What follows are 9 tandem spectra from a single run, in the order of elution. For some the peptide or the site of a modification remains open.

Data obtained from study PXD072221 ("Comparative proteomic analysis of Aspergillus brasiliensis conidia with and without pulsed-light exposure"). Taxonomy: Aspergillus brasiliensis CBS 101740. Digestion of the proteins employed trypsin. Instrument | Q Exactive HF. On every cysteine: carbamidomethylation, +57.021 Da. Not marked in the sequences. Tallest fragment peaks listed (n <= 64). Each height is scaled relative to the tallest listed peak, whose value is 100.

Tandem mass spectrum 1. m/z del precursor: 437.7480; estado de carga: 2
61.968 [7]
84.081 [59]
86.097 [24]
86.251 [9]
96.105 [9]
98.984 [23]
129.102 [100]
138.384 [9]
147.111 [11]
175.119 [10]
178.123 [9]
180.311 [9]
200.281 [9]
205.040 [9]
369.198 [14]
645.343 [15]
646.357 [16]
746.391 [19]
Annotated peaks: -
Proposed sequence: no reliable match

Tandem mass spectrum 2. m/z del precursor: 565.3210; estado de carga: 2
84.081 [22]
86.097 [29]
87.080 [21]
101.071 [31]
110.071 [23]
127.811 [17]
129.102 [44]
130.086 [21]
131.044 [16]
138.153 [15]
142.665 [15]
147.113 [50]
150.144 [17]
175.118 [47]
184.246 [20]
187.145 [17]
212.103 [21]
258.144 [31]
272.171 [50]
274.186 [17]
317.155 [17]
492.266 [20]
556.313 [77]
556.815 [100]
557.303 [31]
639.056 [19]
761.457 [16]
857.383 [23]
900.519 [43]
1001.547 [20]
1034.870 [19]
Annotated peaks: -
Proposed sequence: unidentified

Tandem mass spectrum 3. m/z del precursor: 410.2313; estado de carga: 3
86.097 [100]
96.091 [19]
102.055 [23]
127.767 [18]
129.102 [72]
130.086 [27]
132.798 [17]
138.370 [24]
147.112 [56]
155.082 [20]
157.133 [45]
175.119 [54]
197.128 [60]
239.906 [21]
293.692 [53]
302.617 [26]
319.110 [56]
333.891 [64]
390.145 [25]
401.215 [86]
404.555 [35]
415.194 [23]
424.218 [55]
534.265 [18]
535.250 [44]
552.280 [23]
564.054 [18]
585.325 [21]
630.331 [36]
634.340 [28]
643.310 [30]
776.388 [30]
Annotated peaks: -
Proposed sequence: unidentified

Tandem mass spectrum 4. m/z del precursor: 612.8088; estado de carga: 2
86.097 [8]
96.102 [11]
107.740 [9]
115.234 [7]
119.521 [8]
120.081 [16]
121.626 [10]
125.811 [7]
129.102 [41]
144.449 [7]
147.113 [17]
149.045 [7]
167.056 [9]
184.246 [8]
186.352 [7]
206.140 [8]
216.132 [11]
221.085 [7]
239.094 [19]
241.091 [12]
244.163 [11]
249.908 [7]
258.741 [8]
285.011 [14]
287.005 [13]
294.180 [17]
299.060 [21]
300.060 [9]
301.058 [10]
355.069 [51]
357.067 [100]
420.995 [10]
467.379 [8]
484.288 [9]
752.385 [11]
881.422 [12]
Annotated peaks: 86.10 immonium L/I; 120.08 immonium F; 129.10 y1-H2O; 147.11 y1; 294.18 y2; 752.39 y6; 881.42 y7
Proposed sequence: GASKETIDEFK
Reliability: strong

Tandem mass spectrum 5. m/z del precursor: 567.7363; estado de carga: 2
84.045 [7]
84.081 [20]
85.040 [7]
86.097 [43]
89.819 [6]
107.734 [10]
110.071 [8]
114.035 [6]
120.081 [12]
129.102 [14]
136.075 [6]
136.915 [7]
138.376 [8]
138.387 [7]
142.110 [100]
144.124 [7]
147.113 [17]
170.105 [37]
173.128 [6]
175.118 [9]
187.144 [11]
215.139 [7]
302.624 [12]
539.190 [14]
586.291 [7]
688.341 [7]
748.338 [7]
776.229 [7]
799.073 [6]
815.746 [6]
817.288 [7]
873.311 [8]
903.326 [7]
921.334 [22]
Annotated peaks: -
Proposed sequence: unidentified

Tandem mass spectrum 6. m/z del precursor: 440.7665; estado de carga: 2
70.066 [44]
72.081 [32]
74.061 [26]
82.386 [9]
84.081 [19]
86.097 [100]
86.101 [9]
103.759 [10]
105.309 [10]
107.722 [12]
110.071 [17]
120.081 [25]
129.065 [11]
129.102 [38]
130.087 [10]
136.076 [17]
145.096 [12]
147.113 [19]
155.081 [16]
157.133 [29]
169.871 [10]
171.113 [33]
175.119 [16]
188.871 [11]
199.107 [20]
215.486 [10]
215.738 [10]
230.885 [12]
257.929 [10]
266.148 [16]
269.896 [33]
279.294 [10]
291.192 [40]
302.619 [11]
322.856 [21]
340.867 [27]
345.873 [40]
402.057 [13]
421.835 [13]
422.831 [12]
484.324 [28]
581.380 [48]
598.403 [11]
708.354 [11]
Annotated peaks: 70.07 immonium P; 72.08 immonium V; 74.06 a1; 86.10 immonium L/I; 171.11 a2; 175.12 y1; 199.11 b2; 291.19 y5 2+; 484.32 y4; 581.38 y5
Proposed sequence: TPTPPVLR
Reliability: weak

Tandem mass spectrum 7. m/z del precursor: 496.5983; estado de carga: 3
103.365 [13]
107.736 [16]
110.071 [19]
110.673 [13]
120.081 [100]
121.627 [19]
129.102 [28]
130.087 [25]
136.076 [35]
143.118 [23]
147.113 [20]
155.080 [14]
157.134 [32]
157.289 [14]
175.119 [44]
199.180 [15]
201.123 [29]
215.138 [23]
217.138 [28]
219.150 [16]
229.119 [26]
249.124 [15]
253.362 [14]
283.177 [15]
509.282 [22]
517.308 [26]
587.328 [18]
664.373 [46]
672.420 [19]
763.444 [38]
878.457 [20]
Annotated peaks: -
Proposed sequence: no peptide assigned

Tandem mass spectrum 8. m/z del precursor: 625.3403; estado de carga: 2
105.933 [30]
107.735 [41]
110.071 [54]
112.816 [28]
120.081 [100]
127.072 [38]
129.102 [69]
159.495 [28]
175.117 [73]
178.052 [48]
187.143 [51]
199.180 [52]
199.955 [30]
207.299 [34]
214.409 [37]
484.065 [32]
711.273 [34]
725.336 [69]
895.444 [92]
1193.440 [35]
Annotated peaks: -
Proposed sequence: no peptide assigned

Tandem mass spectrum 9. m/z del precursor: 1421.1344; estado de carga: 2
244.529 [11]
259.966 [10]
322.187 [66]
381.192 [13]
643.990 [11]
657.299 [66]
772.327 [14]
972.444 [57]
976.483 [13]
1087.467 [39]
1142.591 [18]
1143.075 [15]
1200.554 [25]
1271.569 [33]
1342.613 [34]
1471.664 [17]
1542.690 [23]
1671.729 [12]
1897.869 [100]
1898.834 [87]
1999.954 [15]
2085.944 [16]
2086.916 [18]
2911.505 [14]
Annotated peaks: -
Proposed sequence: unidentified